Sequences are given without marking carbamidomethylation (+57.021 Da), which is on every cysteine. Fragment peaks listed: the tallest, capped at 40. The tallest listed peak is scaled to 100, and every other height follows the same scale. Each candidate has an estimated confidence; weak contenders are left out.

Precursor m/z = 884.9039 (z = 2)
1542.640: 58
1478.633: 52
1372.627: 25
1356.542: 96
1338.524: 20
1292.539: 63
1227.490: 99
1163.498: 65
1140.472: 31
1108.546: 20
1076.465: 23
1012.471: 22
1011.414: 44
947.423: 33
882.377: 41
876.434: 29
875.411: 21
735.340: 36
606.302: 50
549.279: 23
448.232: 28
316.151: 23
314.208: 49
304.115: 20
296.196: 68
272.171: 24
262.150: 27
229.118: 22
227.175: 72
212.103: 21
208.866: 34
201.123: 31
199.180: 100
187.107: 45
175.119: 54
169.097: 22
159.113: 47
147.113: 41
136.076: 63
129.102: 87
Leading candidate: LLSVESEEM(+15.99)EGTWSR
Probability: 0.99
Lower-ranked matches: none close
Calculated monoisotopic mass: 1767.7985 Da
Mass error: -3.0 ppm
Bonds covered: 13 of 14
Matched peaks:
internal SV-CO	159.11
internal SV-H2O	169.10
y1	175.12
internal SV	187.11
a2	199.18
internal LS	201.12
b2	227.18
internal VE	229.12
y2	262.15
b3-H2O	296.20
b3	314.21
internal SVE	316.15
y3	448.23
y4	549.28
y5	606.30
y6	735.34
y7	882.38
y8-CH4SO	947.42
y8	1011.41
y9-CH4SO	1076.47
y9	1140.47
b10	1163.50
y10	1227.49
y11-CH4SO	1292.54
y11-H2O	1338.52
y11	1356.54
y13-CH4SO	1478.63
y13	1542.64

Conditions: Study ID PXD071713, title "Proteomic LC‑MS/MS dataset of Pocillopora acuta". Organism(s): Pocillopora acuta. Experimental condition: material: whole larvae (pool of 10); time: stage 4 settler. Proteolytic enzyme: trypsin. Run on Q Exactive HF, fragmented with HCD.